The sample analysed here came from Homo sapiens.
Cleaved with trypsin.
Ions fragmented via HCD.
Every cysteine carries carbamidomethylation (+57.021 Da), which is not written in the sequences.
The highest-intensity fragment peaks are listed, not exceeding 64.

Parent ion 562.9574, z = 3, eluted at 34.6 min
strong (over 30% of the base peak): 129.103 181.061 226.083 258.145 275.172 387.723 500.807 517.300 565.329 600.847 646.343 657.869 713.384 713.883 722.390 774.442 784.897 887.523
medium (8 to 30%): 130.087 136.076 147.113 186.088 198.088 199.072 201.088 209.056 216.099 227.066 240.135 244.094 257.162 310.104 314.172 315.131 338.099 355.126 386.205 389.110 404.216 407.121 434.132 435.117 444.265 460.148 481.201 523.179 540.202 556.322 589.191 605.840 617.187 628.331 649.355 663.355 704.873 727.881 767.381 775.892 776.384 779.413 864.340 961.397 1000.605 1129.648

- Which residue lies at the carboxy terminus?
  That is lysine (K).

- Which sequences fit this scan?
  ENENAELLKELEQK (99%)

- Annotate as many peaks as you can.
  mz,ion
600.85,y10++
226.08,b2-H2O
657.87,y11++
646.34,y5
129.10,y1-H2O
722.39,y12++
565.33,y9++
774.44,y6
500.81,y8++
713.88,y12-NH3++
713.38,y12-H2O++
275.17,y2
887.52,y7
517.30,y4
387.72,y6++
258.15,y2-NH3
556.32,y9-H2O++
147.11,y1
444.27,y7++
1000.61,y8
244.09,b2
649.36,y11-NH3++
257.16,y2-H2O
628.33,y5-H2O
386.21,y3-H2O
404.22,y3
540.20,b5-H2O
355.13,b3-H2O
779.41,y13++
315.13,internal ENA
130.09,y1-NH3
201.09,internal AE
227.07,b2-NH3
314.17,internal AEL
186.09,internal NA
216.10,a2
1129.65,y9

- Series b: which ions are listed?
  b2.